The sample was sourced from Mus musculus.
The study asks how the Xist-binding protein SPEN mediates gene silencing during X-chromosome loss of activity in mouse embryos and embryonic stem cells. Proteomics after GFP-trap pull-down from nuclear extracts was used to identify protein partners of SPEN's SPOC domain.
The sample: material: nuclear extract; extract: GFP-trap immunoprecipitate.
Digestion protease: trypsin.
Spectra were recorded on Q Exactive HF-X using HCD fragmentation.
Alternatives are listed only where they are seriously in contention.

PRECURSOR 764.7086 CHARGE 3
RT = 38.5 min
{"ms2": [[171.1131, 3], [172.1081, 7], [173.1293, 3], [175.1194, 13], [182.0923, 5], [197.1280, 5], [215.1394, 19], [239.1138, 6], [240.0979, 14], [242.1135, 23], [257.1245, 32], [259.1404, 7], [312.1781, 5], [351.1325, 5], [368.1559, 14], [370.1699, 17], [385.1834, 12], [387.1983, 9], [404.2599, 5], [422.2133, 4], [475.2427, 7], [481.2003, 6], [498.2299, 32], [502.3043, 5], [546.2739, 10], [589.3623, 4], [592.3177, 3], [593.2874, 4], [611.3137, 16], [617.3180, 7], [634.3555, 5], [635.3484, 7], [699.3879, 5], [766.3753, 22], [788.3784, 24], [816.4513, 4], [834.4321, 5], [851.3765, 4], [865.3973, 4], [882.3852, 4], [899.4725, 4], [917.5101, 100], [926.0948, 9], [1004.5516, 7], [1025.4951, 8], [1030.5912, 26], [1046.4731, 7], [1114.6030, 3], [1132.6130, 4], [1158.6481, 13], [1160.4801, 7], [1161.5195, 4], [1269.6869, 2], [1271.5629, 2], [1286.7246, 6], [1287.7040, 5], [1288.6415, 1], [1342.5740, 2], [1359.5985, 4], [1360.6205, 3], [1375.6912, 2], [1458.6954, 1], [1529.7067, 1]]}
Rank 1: ELGLVNHAVAQNEEGNAAYHR
Est. probability: 0.99
Monoisotopic mass: 2291.1043 Da
Error: -0.1 ppm
Explained intensity: 30%
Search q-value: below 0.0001
From protein: Enoyl-CoA hydratase domain-containing protein 2, mitochondrial (Echdc2, Q3TLP5)
Location: 207-227
Residues the ladder does not order: E1-L2, G3-H7, G15-N16
Interpreted peaks:
175.1194 y1
215.1394 a2
257.1245 NAA internal
312.1781 y2
422.2133 VNHA internal
475.2427 y3
546.2739 y4
617.3180 y5
788.3784 y7
816.4513 b8-H2O
834.4321 b8
865.3973 b17-NH3++
882.3852 y16-NH3++
1004.5516 b10
1025.4951 y19++
1046.4731 y9
1114.6030 b11-H2O
1132.6130 b11
1271.5629 y11-NH3
1342.5740 y12-NH3
1359.5985 y12
1375.6912 b13
1458.6954 y13
1529.7067 y14